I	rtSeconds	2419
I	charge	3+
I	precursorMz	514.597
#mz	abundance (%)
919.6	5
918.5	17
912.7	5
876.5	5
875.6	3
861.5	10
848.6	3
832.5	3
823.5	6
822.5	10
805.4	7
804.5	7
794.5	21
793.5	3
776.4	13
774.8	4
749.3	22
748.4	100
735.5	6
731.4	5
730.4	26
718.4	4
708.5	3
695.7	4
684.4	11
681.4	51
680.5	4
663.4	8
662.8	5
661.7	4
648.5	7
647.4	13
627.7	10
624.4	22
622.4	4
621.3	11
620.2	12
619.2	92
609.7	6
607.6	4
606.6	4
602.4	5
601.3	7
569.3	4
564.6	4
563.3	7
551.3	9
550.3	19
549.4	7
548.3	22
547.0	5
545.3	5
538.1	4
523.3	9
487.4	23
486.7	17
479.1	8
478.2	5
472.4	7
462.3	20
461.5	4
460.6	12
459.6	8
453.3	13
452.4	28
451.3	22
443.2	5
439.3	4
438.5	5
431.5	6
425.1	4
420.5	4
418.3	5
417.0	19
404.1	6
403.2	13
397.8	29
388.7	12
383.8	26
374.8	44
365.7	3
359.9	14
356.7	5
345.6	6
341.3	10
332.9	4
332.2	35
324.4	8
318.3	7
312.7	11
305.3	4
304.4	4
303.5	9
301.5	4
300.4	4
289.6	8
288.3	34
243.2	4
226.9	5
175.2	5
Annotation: 175.2 y1, 288.3 y2, 748.4 y6, 374.8 y6(2+), 861.5 y7, 918.5 y8, 459.6 y8(2+), 452.4 b1, 523.3 b2, 624.4 b3, 681.4 b4, 794.5 b5, 397.8 b5(2+), 462.3 b6(2+), 684.4 b10(2+), 730.4 y6-18, 663.4 b4-18, 388.7 b5-18(2+), 619.2 y5 or b9-18(2+), 731.4 y6-18+i, 749.3 y6+i, 919.6 y8+i
Likeliest peptide: (itraq8)-M(ox)ATGIEDSELR - near certain, 99%
Modified residues: an iTRAQ 8-plex tag on the N-terminus and oxidation on M1; Chemical formula: C56[13C]7H108N17[15N]O24S; Calculated mass: 1540.7710 Da; Backbone bonds with an ion: 8 of 10; Observed mass: 1540.769 Da; Stretches of unproven order: D7-E9

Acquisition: This sample is of Rattus rattus origin. Sample conditions: material: INS-1E insulinoma cells; strain: INS-1E. The digestion used trypsin. How were the spectra acquired? On LTQ Orbitrap Velos, using CID. MS2 resolution: low (0.5 m/z tolerance).